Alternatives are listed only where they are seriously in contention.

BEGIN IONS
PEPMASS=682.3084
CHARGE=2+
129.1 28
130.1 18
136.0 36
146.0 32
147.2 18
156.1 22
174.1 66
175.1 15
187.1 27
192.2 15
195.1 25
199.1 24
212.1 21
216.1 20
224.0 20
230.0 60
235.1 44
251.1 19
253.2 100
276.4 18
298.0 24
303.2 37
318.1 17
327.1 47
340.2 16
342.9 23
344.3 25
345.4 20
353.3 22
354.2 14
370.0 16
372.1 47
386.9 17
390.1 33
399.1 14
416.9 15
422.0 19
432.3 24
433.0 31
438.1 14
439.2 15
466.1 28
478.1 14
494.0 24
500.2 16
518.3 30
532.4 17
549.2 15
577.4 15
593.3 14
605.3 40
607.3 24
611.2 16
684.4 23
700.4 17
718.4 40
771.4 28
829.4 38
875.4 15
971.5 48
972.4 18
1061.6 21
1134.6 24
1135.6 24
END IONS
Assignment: (+42.01)-MESQQLSQHPH
Probability correct: 99%
Calculated mass: 1362.5986 Da; Error: +2.6 ppm; Bond coverage: 6 of 10; Order taken from the database: S3-Q5, S7-H9
Explained peaks: y2 (253.2) | b1 (174.1) | b3-H2O or y3-H2O (372.1) | y2-H2O (235.1) | y6 (718.4) | y5 (605.3) | b7-NH3 or y7-NH3 (829.4) | b2 or y5++ (303.2) | b3 or y3 (390.1) | a1 (146.0) | y4 or b4 (518.3) | y1 (156.1) | y9 (1061.6) | y6-H2O (700.4) | b4-H2O (500.2)

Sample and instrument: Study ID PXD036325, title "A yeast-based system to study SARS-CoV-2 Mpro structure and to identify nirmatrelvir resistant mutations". The study's record names Saccharomyces cerevisiae and Caenorhabditis elegans. The peptides were measured on Orbitrap Fusion Lumos. MS2 resolution: low (0.5 m/z tolerance).